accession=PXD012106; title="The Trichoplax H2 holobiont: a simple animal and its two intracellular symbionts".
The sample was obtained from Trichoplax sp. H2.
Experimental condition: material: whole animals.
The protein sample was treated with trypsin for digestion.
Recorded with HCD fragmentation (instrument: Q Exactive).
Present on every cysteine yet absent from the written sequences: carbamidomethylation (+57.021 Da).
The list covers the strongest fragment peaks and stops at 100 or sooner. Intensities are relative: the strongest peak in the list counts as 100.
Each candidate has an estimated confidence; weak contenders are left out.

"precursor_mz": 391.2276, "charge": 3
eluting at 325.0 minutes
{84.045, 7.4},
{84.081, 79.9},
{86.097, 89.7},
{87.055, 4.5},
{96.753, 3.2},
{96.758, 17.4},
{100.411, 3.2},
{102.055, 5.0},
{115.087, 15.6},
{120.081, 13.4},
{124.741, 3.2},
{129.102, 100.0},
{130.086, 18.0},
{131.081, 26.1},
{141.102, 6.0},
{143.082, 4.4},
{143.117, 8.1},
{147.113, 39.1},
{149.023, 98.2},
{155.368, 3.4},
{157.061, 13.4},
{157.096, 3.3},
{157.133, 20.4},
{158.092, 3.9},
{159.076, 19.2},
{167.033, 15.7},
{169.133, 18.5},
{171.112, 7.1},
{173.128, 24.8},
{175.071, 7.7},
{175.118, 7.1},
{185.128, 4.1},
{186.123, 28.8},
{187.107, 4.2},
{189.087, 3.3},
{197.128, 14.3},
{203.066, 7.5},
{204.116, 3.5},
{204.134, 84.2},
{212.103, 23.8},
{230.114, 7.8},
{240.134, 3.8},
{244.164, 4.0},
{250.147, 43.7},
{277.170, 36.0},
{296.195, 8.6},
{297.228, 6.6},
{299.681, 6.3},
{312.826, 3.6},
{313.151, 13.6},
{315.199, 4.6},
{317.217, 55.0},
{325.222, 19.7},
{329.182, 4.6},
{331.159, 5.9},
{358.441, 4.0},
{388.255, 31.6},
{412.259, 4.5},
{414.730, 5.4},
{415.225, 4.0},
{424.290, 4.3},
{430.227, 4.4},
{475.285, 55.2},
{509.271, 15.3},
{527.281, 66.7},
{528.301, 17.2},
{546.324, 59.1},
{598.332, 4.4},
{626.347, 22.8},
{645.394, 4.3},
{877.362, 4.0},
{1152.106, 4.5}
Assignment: SDKPVVASALGK
P(correct): 0.99
Error: +0.1 ppm
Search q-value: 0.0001
From protein: Doublecortin domain-containing protein (TRIADDRAFT_54943, B3RTF1)
Order not shown by the fragments: S1-D2, P4-V5
Fragment ions: {"84.08": "immonium K-NH3", "86.10": "immonium L/I", "129.10": "y1-H2O", "130.09": "y1-NH3", "131.08": "internal AS-CO", "143.12": "internal VA-CO", "147.11": "y1", "157.13": "internal AL-CO", "159.08": "internal AS", "169.13": "internal PV-CO", "171.11": "internal VA", "175.07": "a2", "185.13": "internal AL", "186.12": "y2-H2O", "187.11": "y2-NH3", "197.13": "internal PV", "203.07": "b2", "204.13": "y2", "212.10": "internal ASA-H2O", "230.11": "internal ASA", "296.20": "internal PVV", "313.15": "b3-H2O", "317.22": "y3", "325.22": "internal KPV", "329.18": "internal VASA", "331.16": "b3", "388.26": "y4", "412.26": "y9-H2O^2", "424.29": "internal KPVV", "475.29": "y5", "509.27": "b5-H2O", "527.28": "b5", "546.32": "y6", "626.35": "b6", "645.39": "y7"}